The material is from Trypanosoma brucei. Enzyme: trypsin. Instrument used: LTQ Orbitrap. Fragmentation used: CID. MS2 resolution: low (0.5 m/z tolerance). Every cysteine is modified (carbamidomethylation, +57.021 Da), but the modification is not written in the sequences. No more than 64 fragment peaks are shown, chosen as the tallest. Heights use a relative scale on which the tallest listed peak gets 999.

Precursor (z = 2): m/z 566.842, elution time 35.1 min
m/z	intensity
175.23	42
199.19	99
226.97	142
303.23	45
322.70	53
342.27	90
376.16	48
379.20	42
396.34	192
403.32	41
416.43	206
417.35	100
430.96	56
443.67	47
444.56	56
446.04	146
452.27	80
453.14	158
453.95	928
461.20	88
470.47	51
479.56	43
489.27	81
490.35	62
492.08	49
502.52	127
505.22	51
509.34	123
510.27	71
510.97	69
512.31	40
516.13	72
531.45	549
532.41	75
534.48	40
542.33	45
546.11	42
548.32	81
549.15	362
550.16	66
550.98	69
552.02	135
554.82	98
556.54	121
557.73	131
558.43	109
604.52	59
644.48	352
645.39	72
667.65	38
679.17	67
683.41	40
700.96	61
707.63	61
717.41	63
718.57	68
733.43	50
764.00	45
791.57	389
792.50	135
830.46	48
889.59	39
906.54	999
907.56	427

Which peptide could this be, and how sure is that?
LIDFLDIKR
Match confidence: secure, 99%

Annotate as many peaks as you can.
| m/z | ion |
|---|---|
| 175.23 | y1 |
| 303.23 | y2 |
| 416.43 | y3 |
| 531.45 | y4 |
| 644.48 | y5 |
| 791.57 | y6 |
| 396.34 | y6^2 |
| 906.54 | y7 |
| 453.95 | y7^2 |
| 342.27 | b3 |
| 489.27 | b4 |
| 717.41 | b6 |
| 830.46 | b7 |
| 889.59 | y7-NH3 |
| 199.19 | a2 |
| 557.73 | parent-H2O^2 |
| 532.41 | y4 13C |
| 645.39 | y5 13C |
| 792.50 | y6 13C |
| 907.56 | y7 13C |

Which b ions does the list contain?
b3, b4, b6 and b7.

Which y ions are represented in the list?
y1, y2, y3, y4, y5, y6 and y7.